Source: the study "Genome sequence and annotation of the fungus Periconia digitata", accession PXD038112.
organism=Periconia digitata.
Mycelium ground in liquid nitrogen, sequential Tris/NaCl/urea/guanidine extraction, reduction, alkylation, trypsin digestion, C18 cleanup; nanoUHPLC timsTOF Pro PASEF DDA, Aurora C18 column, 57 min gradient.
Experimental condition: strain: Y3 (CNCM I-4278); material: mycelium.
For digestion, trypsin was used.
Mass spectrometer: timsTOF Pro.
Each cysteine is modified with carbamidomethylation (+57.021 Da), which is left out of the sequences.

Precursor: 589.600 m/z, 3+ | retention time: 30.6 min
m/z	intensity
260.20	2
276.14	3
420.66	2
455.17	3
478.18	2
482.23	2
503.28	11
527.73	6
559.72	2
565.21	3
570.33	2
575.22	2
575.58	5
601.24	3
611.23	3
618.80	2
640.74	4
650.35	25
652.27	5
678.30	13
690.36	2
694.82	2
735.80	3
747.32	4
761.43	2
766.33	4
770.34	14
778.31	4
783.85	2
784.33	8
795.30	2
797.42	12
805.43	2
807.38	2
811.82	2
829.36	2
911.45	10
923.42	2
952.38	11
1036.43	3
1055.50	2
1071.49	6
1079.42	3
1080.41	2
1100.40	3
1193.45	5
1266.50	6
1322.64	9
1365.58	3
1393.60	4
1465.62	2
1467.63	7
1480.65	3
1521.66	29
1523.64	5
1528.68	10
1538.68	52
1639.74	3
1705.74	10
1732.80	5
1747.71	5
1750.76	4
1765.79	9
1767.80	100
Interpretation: EVGCHICNFFQDIK
Confidence: high
Modifications: only the fixed ones
Elemental formula: C77H115N21O23S2
Bond coverage: 7 of 13
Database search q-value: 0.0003
Source protein: Uncharacterized protein (PDIGIT_LOCUS12414, A0A9W4XY87)
Taxon: Periconia digitata
Precursor neutral mass: 1765.778 Da
Residues the ladder does not order: E1-V2, G3-I6, Q11-D12, I13-K14
Labelled peaks:
260.20	2	y2
276.14	3	?
420.66	2	?
455.17	3	?
478.18	2	?
482.23	2	?
503.28	11	y4
527.73	6	y8-NH3^2+
559.72	2	?
565.21	3	b5-H2O
570.33	2	?
575.22	2	?
575.58	5	?
601.24	3	?
611.23	3	?
618.80	2	?
640.74	4	?
650.35	25	y5
652.27	5	?
678.30	13	b6-H2O
690.36	2	?
694.82	2	?
735.80	3	?
747.32	4	?
761.43	2	?
766.33	4	?
770.34	14	?
778.31	4	?
783.85	2	?
784.33	8	?
795.30	2	?
797.42	12	y6
805.43	2	?
807.38	2	?
811.82	2	?
829.36	2	?
911.45	10	y7
923.42	2	?
952.38	11	b8-H2O
1036.43	3	?
1055.50	2	?
1071.49	6	y8
1079.42	3	?
1080.41	2	?
1100.40	3	?
1193.45	5	?
1266.50	6	?
1322.64	9	?
1365.58	3	?
1393.60	4	?
1465.62	2	?
1467.63	7	?
1480.65	3	?
1521.66	29	y12-NH3
1523.64	5	?
1528.68	10	?
1538.68	52	y12
1639.74	3	?
1705.74	10	?
1732.80	5	?
1747.71	5	?
1750.76	4	?
1765.79	9	?
1767.80	100	?